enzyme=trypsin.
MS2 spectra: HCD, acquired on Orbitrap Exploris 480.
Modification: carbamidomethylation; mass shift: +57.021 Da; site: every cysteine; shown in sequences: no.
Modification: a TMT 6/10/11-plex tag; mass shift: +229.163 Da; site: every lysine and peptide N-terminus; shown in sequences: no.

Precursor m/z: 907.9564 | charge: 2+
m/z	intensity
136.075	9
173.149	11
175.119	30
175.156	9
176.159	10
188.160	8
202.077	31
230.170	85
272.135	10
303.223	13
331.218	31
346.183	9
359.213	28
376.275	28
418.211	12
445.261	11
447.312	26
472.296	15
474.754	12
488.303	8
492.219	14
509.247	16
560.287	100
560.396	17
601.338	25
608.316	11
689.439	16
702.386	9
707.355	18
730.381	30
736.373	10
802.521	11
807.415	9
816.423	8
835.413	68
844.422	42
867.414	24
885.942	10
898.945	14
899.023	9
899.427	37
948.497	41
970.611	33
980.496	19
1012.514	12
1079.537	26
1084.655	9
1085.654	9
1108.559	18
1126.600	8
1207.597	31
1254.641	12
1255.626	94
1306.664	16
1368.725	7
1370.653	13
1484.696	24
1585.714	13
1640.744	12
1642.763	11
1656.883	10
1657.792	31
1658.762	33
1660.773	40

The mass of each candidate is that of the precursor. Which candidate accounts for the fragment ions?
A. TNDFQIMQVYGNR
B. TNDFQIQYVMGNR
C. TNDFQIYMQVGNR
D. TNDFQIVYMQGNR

Candidate A, TNDFQIMQVYGNR.

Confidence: 99%
What each peak is: 175.119 y1 | 346.183 y3 | 509.247 y4 | 608.316 y5 | 736.373 y6 | 867.414 y7 | 980.496 y8 | 1108.559 y9 | 1255.626 y10 | 1370.653 y11 | 1484.696 y12 | 331.218 b1 | 445.261 b2 | 560.287 b3 | 707.355 b4 | 835.413 b5 | 948.497 b6 | 1079.537 b7 | 1207.597 b8 | 1306.664 b9 | 272.135 y2-NH3 | 492.219 y4-NH3 | 303.223 a1 | 807.415 a5 | 898.945 prec-H2O++ | 136.075 imm Y | 230.170 tag ion